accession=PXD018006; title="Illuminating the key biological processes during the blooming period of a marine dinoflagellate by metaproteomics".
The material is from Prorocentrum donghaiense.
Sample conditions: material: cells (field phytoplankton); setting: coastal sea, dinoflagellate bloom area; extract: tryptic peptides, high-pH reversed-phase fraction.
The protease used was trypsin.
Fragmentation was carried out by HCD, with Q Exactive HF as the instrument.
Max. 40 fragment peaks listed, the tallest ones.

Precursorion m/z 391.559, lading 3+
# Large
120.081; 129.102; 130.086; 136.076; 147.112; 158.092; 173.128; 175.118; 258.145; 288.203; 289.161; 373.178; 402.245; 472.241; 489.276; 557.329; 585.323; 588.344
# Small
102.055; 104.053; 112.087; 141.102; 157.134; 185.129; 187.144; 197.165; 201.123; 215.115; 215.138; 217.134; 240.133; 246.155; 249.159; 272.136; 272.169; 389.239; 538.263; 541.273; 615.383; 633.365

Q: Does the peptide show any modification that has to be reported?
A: No modifications to list.

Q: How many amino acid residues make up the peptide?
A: Its length is 11 residues.

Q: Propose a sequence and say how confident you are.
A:
1. KEDVIVSIGGR | very strong

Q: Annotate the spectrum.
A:
102.055,E immonium
112.087,R-NH3 immonium
158.092,y1-NH3
173.128,internal SI-CO
175.118,y1
201.123,internal SI
215.115,y2-NH3
240.133,b2-H2O
258.145,b2
272.136,y3-NH3
289.161,y3
402.245,y4
472.241,b4
489.276,y5
557.329,a5
585.323,b5
588.344,y6

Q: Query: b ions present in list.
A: b2, b4 and b5.

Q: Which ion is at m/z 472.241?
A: m/z: 472.241 | Ion: b4 | Description: the first 4 residues (KEDV), charge 1+

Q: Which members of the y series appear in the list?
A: y1, y3, y4, y5 and y6.